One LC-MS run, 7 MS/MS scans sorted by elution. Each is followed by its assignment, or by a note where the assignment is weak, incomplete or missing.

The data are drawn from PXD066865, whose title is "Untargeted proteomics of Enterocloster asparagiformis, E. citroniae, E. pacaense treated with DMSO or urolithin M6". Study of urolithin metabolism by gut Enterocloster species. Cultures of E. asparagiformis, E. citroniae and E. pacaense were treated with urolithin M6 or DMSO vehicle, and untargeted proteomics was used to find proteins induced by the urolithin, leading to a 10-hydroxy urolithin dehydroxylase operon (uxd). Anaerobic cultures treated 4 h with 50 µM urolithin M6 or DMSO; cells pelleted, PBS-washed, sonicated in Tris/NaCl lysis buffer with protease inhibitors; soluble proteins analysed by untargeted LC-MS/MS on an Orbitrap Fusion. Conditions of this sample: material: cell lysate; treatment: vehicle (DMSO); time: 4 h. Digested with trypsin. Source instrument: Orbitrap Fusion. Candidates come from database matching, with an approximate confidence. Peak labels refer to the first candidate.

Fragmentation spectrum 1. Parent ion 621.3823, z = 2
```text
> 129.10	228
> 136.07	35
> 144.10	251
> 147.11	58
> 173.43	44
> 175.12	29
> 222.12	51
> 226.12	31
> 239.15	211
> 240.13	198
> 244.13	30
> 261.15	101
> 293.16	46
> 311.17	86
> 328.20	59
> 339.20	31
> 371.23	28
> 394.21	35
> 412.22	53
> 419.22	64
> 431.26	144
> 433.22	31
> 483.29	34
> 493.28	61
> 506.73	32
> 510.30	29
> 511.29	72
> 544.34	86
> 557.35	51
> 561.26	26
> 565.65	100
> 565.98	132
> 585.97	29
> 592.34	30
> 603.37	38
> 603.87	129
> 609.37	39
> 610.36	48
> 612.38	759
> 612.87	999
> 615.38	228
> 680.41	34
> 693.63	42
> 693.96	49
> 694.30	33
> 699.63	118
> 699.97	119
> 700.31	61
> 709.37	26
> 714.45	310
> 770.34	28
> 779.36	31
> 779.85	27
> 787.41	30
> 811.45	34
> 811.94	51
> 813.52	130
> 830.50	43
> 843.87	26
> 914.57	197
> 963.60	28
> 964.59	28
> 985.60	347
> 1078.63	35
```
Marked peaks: 147.11 = y1 +K, 261.15 = y2 +N, 431.26 = y4 +GL, 544.34 = y5 +L, 615.38 = y6 +A, 714.45 = y7 +V, 813.52 = y8 +V, 914.57 = y9 +T, 985.60 = y10 +A, 557.35 = y11^2 +K, 328.20 = b3 +QKA, 129.10 = y1-18, 244.13 = y2-17, 239.15 = b2-18, 240.13 = b2-17, 311.17 = b3-17, 412.22 = b4-17, 510.30 = b5-18, 511.29 = b5-17, 609.37 = b6-18, 680.41 = b7-18, 963.60 = b10-18, 1078.63 = b11-17, 612.38 = p-18^2, 371.23 = internal ATVV, 612.87 = p-18^2 13C
Leading candidate: QKATVVALGLNK (0.99)

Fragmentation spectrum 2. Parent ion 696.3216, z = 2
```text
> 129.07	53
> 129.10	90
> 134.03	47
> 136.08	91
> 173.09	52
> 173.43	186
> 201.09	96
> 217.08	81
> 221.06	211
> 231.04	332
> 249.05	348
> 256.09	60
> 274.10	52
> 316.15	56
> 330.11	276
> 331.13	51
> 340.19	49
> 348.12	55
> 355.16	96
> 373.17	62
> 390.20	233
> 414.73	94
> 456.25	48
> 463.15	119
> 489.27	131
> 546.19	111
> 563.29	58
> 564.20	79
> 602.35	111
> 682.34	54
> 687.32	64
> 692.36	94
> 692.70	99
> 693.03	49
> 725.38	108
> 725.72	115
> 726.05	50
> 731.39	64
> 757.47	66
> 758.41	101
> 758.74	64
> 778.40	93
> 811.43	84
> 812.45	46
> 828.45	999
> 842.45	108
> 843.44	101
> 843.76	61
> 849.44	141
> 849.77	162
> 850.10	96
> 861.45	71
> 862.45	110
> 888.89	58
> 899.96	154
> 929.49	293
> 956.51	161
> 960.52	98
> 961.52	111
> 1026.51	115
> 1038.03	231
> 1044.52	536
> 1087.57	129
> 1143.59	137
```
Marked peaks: 390.20 = y3 +NEK, 489.27 = y4 +V, 602.35 = y5 +L, 731.39 = y6 +E, 828.45 = y7 +P, 414.73 = y7^2, 929.49 = y8 +T, 1044.52 = y9 +D, 1143.59 = y10 +V, 249.05 = b2 +C[+58.0055]S, 348.12 = b3 +V, 463.15 = b4 +D, 564.20 = b5 +T, 129.10 = y1-18, 373.17 = y3-17, 456.25 = y8-18^2, 1026.51 = y9-18, 563.29 = y10-18^2, 231.04 = b2-18, 330.11 = b3-18, 546.19 = b5-18, 134.03 = a1, 221.06 = a2, 217.08 = internal DT, 316.15 = internal VDT, 340.19 = internal PEL, 682.34 = internal PELVNE
Leading candidate: C[+58.0055]SVDTPELVNEK (0.90)

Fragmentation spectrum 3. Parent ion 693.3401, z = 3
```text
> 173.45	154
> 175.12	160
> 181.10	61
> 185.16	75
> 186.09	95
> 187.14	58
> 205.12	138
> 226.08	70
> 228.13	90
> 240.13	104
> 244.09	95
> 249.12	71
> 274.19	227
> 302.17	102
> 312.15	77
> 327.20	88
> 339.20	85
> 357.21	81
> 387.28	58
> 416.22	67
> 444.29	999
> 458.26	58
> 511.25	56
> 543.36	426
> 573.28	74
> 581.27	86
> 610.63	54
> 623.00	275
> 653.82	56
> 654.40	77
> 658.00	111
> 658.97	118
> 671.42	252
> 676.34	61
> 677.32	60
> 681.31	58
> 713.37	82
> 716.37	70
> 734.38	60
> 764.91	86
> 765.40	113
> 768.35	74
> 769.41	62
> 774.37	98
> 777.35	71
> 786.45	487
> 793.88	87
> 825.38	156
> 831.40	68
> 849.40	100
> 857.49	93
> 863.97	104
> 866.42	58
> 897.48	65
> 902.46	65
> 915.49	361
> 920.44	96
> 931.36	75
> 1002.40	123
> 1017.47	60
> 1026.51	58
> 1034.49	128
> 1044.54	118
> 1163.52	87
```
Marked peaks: 175.12 = y1 +R, 274.19 = y2 +V, 387.28 = y3 +I, 444.29 = y4 +G, 543.36 = y5 +V, 671.42 = y6 +Q, 786.45 = y7 +D, 915.49 = y8 +E, 1044.54 = y9 +E, 357.21 = b3 +EKV, 458.26 = b4 +T, 734.38 = b6 +FE, 849.40 = b7 +D, 920.44 = b8 +A, 1034.49 = b9 +N, 1163.52 = b10 +E, 654.40 = y6-17, 769.41 = y7-17, 897.48 = y8-18, 1026.51 = y9-18, 240.13 = b2-18, 339.20 = b3-18, 716.37 = b6-18, 831.40 = b7-18, 1017.47 = b9-17, 186.09 = internal AN, 226.08 = internal NE-18, 228.13 = internal QV, 244.09 = internal NE, 249.12 = internal TF
Leading candidate: EKVTFEDANEEDQVGIVR (0.99)

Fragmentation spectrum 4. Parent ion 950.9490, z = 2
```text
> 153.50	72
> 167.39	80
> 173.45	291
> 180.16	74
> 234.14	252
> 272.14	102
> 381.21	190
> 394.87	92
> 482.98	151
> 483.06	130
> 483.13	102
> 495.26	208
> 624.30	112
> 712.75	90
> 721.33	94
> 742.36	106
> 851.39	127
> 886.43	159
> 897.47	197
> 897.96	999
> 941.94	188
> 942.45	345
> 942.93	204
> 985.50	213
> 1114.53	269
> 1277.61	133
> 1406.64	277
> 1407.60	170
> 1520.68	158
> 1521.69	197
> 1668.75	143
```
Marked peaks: 234.14 = y2 +SK, 381.21 = y3 +F, 495.26 = y4 +N, 624.30 = y5 +E, 886.43 = b8, 985.50 = b9 +V, 1114.53 = b10 +E, 1277.61 = b11 +Y, 1406.64 = b12 +E, 1520.68 = b13 +N, 721.33 = y12-17^2, 941.94 = p-18^2, 942.45 = p-17^2
Leading candidate: AELESRAEVEYENFSK (0.90)

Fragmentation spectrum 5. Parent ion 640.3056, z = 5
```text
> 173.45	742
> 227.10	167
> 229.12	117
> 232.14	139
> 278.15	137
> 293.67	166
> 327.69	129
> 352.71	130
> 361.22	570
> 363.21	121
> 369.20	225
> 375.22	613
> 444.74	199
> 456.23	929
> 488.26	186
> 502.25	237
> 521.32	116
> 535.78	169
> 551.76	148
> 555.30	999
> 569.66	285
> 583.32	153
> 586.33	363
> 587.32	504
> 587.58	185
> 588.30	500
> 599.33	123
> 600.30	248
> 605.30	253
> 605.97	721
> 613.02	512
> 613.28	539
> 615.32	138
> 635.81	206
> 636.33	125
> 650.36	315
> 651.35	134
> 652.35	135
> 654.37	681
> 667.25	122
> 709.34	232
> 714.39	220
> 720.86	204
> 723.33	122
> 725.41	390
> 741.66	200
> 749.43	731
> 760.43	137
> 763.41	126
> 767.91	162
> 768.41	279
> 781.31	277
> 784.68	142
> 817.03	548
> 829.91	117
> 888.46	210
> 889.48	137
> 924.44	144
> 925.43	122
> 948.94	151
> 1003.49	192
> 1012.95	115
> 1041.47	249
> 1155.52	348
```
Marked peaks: 232.14 = y2 +GR, 369.20 = y3 +H, 456.23 = y4 +S, 555.30 = y5 +V, 278.15 = y5^2, 654.37 = y6 +V, 327.69 = y6^2, 725.41 = y7 +A, 363.21 = y7^2, 888.46 = y8 +Y, 444.74 = y8^2, 1003.49 = y9 +D, 502.25 = y9^2, 709.34 = y13^2, 741.66 = y19^3, 784.68 = y20^3 +E, 817.03 = y21^3 +P, 521.32 = b5, 650.36 = b6 +E, 749.43 = b7 +V, 375.22 = b7^2, 488.26 = b9^2 +PE, 1012.95 = b17^2, 1041.47 = b18^2 +G, 1155.52 = b20^2 +LD, 227.10 = internal PE, 229.12 = internal VE
Leading candidate: GVHKVEVPESWKNC[+58.0055]EDEGLDYAVVSHGR (0.90)

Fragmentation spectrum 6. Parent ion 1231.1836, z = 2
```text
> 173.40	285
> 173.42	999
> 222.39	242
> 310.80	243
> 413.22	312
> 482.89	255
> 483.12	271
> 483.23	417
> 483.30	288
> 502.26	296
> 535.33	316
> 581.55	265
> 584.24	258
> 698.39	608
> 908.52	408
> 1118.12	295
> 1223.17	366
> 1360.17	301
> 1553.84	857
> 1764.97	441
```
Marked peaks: 535.33 = y4, 698.39 = y5 +Y, 908.52 = y7 +PI, 413.22 = b4, 1553.84 = b14, 502.26 = internal QPIY
Leading candidate: VQNAIPLRGFETVQPIYQFLK (0.60); alternatively something else (0.40)

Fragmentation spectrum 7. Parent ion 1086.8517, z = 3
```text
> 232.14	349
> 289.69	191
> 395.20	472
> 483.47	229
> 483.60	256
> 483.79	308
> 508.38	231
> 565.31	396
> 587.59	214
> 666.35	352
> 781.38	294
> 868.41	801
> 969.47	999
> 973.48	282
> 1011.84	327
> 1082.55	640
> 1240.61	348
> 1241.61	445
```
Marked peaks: 232.14 = y2 +GR, 395.20 = y3 +Y, 565.31 = y5 +GL, 666.35 = y6 +T, 781.38 = y7 +D, 868.41 = y8 +S, 969.47 = y9 +T, 1082.55 = y10 +L, 1240.61 = y12 +SA, 1241.61 = y12 13C
Leading candidate: AGSLFSVFFTEQPVTDYESALTSDTGLYGR (0.90)